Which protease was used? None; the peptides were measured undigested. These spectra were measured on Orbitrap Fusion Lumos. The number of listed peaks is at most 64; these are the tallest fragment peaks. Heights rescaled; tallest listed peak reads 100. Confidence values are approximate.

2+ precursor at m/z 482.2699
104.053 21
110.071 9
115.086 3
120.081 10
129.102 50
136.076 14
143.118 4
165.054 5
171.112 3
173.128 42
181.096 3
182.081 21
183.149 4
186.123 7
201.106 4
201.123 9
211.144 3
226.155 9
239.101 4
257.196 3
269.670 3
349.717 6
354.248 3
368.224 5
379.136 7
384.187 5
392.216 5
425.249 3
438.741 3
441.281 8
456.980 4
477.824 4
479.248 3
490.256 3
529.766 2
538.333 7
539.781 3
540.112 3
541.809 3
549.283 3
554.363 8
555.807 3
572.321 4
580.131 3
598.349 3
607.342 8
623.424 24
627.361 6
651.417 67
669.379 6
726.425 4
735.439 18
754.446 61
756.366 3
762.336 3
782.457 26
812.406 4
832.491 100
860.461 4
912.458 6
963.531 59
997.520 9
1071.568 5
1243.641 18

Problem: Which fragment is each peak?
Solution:
m/z 182.08: y1
m/z 392.22: y3
m/z 479.25: y4
m/z 607.34: y5
m/z 735.44: y6
m/z 368.22: y6^2
m/z 832.49: y7
m/z 572.32: b5
m/z 669.38: b6
m/z 782.46: b7
m/z 201.11: a2
m/z 963.53: p
m/z 354.25: int. PKK
m/z 441.28: int. PKKS
m/z 538.33: int. PKKSP
m/z 651.42: int. PKKSPI
m/z 104.05: imm(M)
m/z 136.08: imm(Y)

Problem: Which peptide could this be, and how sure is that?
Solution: MPKKSPIY (firm, 99%)

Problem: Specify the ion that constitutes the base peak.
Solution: The ion y7 gives the peak at m/z 832.491; it corresponds to the last 7 residues (PKKSPIY), charge 1+.

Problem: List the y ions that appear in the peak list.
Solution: y1, y3, y4, y5, y6 and y7.

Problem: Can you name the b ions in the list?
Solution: b5, b6 and b7.